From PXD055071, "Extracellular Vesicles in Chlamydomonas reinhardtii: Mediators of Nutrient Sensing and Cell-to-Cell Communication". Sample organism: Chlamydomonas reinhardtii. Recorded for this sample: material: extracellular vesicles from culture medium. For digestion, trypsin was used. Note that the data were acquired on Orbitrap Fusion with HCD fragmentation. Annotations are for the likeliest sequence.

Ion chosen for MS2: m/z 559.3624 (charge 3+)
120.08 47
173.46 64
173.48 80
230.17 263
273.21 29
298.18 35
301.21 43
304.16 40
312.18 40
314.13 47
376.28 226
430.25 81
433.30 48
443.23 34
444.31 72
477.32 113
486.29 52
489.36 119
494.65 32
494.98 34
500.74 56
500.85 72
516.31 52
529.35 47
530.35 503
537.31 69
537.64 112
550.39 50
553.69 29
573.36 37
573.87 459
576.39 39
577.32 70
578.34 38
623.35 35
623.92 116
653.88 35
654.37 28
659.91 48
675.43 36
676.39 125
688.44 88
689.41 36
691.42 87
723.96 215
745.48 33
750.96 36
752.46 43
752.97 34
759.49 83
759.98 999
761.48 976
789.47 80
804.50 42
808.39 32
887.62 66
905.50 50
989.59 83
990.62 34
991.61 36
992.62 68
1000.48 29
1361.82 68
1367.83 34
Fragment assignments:
mz,ion
376.28,y1 +K[TMT6plex]
433.30,y2 +G
530.35,y3 +P
887.62,y4 +K[TMT6plex]
444.31,y4++
500.85,y5++ +I
550.39,y6++ +V
623.92,y7++ +F
688.44,y8++ +E
301.21,b1 +[TMT6plex]-A
430.25,b2 +E
577.32,b3 +F
676.39,b4 +V
789.47,b5 +I
573.87,b6++ +K[TMT6plex]
273.21,a1
761.48,a5
553.69,parent-NH3+++
120.08,immonium F
230.17,whole tag
Top hit: [TMT6plex]-AEFVIK[TMT6plex]PGK[TMT6plex] (prob. 0.99)
Elemental formula: C71[13C]12H137N14[15N]3O18 | Theoretical neutral mass: 1675.0641 Da | Bonds covered: 8 of 8 | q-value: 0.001 | Protein match: DEK-C domain-containing protein (CHLRE_12g513150v5, A8JH97) | Position in protein: 66-74 | Protein's organism: Chlamydomonas reinhardtii